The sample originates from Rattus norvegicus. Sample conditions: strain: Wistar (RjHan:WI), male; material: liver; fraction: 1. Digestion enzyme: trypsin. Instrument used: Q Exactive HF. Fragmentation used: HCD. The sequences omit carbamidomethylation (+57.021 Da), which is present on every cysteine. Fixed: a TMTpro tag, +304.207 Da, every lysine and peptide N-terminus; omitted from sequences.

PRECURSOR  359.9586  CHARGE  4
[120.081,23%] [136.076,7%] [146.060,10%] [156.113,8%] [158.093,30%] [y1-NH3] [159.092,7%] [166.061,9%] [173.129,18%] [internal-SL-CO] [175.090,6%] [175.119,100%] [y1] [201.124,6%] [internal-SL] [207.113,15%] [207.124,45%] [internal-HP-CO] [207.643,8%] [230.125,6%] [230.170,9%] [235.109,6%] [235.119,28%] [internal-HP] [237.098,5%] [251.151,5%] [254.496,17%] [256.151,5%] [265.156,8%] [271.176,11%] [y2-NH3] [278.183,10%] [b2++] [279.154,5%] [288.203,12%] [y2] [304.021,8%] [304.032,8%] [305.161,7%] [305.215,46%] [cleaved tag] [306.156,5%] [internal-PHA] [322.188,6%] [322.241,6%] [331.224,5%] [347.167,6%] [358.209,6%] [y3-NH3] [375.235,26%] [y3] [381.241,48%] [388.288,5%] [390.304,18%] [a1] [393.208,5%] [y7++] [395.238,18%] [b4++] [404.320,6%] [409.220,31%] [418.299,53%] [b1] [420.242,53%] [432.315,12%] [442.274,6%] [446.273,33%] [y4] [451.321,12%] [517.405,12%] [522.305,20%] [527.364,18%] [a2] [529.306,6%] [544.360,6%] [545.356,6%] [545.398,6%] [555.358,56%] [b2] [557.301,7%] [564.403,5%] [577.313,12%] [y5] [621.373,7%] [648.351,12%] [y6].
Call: LHPHAMASLR
Match confidence: near certain, 99%
Mods: only the fixed ones
Molecular formula: C57[13C]7H106N18[15N]2O15S
Calculated monoisotopic mass: 1435.8043 Da
Bond coverage: 9 of 9
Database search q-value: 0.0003
Protein match: All-trans-retinol 13,14-reductase (Retsat, Q8VHE9)
Stretches of unproven order: none